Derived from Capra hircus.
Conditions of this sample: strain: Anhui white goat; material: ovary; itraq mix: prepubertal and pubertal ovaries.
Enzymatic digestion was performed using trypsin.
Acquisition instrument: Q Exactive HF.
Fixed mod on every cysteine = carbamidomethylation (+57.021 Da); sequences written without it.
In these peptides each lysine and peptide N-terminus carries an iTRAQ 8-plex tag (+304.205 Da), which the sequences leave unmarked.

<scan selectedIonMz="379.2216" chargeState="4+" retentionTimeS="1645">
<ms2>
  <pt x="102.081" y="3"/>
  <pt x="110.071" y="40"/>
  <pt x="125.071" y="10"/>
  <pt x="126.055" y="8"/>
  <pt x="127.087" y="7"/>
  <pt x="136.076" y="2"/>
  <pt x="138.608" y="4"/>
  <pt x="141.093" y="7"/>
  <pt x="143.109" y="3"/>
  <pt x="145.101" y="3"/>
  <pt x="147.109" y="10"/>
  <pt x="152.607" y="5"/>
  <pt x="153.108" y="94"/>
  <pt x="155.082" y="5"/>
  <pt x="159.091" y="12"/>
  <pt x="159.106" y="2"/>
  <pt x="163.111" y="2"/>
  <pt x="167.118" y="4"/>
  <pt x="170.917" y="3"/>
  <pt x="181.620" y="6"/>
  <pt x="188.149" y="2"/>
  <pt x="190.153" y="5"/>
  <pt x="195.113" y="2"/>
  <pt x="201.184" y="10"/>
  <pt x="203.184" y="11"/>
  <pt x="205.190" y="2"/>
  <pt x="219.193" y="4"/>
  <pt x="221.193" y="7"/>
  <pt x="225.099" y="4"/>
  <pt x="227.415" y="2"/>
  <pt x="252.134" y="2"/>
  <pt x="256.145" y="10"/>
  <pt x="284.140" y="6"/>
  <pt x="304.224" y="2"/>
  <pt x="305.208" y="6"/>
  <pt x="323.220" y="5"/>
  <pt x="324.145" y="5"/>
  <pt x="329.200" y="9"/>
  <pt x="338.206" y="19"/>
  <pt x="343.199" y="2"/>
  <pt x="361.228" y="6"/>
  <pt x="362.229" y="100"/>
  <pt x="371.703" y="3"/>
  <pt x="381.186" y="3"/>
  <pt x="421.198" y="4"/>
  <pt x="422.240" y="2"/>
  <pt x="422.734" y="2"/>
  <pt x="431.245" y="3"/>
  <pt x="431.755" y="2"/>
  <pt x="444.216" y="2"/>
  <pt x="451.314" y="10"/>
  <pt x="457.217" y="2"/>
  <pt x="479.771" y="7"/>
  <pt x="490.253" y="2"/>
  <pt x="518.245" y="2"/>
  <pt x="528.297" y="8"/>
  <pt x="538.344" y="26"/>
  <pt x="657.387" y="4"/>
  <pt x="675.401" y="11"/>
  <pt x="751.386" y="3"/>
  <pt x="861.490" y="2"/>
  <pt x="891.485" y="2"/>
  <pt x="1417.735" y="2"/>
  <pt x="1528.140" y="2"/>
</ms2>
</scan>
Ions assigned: Imm-H 110.071, Imm-W 159.091, internal PP-28 167.118, internal PP 195.113, internal PW-28 256.145, internal PW 284.140, cleaved tag 305.208, internal WH 324.145, y3-18(2+) 329.200, y3(2+) 338.206, b1 362.229, internal PWH 421.198, y4-18(2+) 422.240, y4-17(2+) 422.734, y4(2+) 431.245, y1 451.314, y5(2+) 479.771, internal PPWH 518.245, y6(2+) 528.297, y2 538.344, y3-18 657.387, y3 675.401, y4 861.490
Sequence: GPPPWHSK, probability 0.99
Mods: only the fixed ones
Formula: C57[13C]14H108N18[15N]2O16
Calculated mass: 1512.8663 Da
Share of listed intensity explained: 53%
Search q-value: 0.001
From protein: Histidine-rich glycoprotein (HRG, A0A452G2Y4)
Taxon: Capra hircus
Residues whose order the peaks leave open: none